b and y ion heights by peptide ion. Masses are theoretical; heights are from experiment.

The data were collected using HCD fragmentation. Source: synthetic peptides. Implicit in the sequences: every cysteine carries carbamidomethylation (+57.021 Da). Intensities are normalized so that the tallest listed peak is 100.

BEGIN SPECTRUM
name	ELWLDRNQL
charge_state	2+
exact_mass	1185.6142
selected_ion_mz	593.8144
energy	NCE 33
|ProductMz|INTENSITY|Annotation|
|-----|-----|-----|
|132.10|6.0|y1|
|243.13|16.0|b2|
|260.16|2.0|y2|
|429.21|7.0|b3|
|464.24|12.0|b7++|
|472.75|3.0|y7++|
|530.30|19.0|y4|
|645.33|78.0|y5|
|758.42|100.0|y6|
|813.43|10.0|b6|
|927.47|15.0|b7|
|944.49|87.0|y7|
|1055.53|3.0|b8|
|1057.58|3.0|y8|
END SPECTRUM

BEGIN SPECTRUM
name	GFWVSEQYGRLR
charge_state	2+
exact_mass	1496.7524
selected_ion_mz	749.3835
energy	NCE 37
|ProductMz|INTENSITY|Annotation|
|-----|-----|-----|
|175.12|78.7|y1|
|205.10|29.3|b2|
|288.20|20.0|y2|
|391.18|100.0|b3|
|396.73|32.0|y6++|
|444.30|4.0|y3|
|461.25|6.7|y7++|
|490.24|10.7|b4|
|501.33|12.0|y4|
|504.76|20.0|y8++|
|554.30|24.0|y9++|
|577.28|5.3|b5|
|647.34|68.0|y10++|
|664.39|13.3|y5|
|706.32|1.3|b6|
|720.87|10.7|y11++|
|792.45|17.3|y6|
|921.49|13.3|y7|
|1008.52|54.7|y8|
|1107.59|24.0|y9|
|1210.56|12.0|b10|
|1293.67|5.3|y10|
|1323.65|4.0|b11|
END SPECTRUM

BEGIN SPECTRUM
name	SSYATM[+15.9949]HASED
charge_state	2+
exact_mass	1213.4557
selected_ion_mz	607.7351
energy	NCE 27
|ProductMz|INTENSITY|Annotation|
|-----|-----|-----|
|134.04|18.0|y1|
|175.07|43.0|b2|
|263.09|20.0|y2|
|338.13|42.0|b3|
|350.12|10.0|y3|
|403.65|5.0|y7++|
|409.17|23.0|b4|
|421.16|5.0|y4|
|433.18|5.0|b8++|
|439.17|4.0|y8++|
|476.70|6.0|b9++|
|510.22|6.0|b5|
|520.70|73.0|y9++|
|541.22|14.0|b10++|
|558.22|25.0|y5|
|564.22|11.0|y10++|
|705.25|24.0|y6|
|794.31|5.0|b7|
|806.30|83.0|y7|
|865.35|18.0|b8|
|877.34|100.0|y8|
|952.38|22.0|b9|
|1040.40|47.0|y9|
|1081.43|6.0|b10|
END SPECTRUM

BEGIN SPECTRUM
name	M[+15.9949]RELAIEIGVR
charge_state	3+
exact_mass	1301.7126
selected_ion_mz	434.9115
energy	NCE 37
|ProductMz|INTENSITY|Annotation|
|-----|-----|-----|
|175.12|54.0|y1|
|274.19|6.0|y2|
|304.14|3.0|b2|
|331.21|92.0|y3|
|433.19|25.0|b3|
|444.29|87.0|y4|
|546.27|46.0|b4|
|573.34|87.0|y5|
|617.31|100.0|b5|
|686.42|17.0|y6|
|730.39|15.0|b6|
|757.46|3.0|y7|
|859.43|9.0|b7|
END SPECTRUM

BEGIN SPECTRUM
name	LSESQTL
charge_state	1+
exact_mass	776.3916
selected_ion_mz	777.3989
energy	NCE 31
|ProductMz|INTENSITY|Annotation|
|-----|-----|-----|
|132.10|53.1|y1|
|201.12|89.1|b2|
|233.15|82.8|y2|
|330.17|56.2|b3|
|417.20|67.2|b4|
|545.26|100.0|b5|
|646.30|79.7|b6|
END SPECTRUM

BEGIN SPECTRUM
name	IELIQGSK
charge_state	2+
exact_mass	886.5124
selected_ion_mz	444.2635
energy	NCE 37
|ProductMz|INTENSITY|Annotation|
|-----|-----|-----|
|147.11|18.1|y1|
|234.14|21.3|y2|
|243.13|100.0|b2|
|291.17|79.8|y3|
|356.22|12.8|b3|
|419.22|66.0|y4|
|532.31|57.5|y5|
|645.39|68.1|y6|
|774.44|45.8|y7|
END SPECTRUM

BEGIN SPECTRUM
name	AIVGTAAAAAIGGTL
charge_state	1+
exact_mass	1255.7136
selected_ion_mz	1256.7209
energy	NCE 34
|ProductMz|INTENSITY|Annotation|
|-----|-----|-----|
|185.13|24.0|b2|
|442.27|37.0|b5|
|513.30|64.0|b6|
|584.34|75.0|b7|
|655.38|100.0|b8|
|726.41|83.0|b9|
|797.45|39.0|b10|
END SPECTRUM

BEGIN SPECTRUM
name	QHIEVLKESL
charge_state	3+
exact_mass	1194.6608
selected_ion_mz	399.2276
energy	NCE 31
|ProductMz|INTENSITY|Annotation|
|-----|-----|-----|
|110.07|33.3|Imm-H|
|132.10|57.6|y1|
|219.13|24.2|y2|
|254.63|9.1|b4++|
|266.12|57.6|b2|
|348.18|9.1|y3|
|379.21|78.8|b3|
|476.27|100.0|y4|
|508.25|57.6|b4|
|589.36|45.5|y5|
|607.32|33.3|b5|
|688.42|12.1|y6|
|720.40|12.1|b6|
END SPECTRUM

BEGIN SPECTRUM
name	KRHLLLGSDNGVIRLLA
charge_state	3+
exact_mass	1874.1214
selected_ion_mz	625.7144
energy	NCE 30
|ProductMz|INTENSITY|Annotation|
|-----|-----|-----|
|203.14|12.5|y2|
|268.18|17.9|b4++|
|285.20|10.7|b2|
|316.22|3.6|y3|
|324.72|67.9|b5++|
|381.26|83.9|b6++|
|409.77|28.6|b7++|
|422.26|3.6|b3|
|453.29|25.0|b8++|
|472.32|28.6|y4|
|510.80|64.3|b9++|
|535.35|28.6|b4|
|567.82|44.7|b10++|
|585.41|100.0|y5|
|645.87|32.2|b12++|
|648.43|57.1|b5|
|684.48|26.8|y6|
|702.41|8.9|b13++|
|741.50|73.2|y7|
|761.51|23.2|b6|
|780.46|19.6|b14++|
|795.97|7.1|y15++|
|818.54|14.3|b7|
|837.00|19.6|b15++|
|855.54|50.0|y8|
|874.02|7.1|y16++|
|893.54|5.4|b16++|
|970.57|21.4|y9|
|1020.59|8.9|b9|
|1057.60|14.3|y10|
|1114.62|48.2|y11|
|1227.71|8.9|y12|
END SPECTRUM

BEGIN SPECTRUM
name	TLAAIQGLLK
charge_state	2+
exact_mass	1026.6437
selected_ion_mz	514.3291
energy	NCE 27
|ProductMz|INTENSITY|Annotation|
|-----|-----|-----|
|147.11|2.0|y1|
|215.14|36.0|b2|
|260.20|3.0|y2|
|286.18|12.0|b3|
|336.23|1.0|y6++|
|357.21|5.0|b4|
|407.26|3.0|y8++|
|430.30|4.0|y4|
|463.81|2.0|y9++|
|470.30|1.0|b5|
|558.36|8.0|y5|
|671.45|15.0|y6|
|742.48|25.0|y7|
|813.52|100.0|y8|
|926.60|1.0|y9|
END SPECTRUM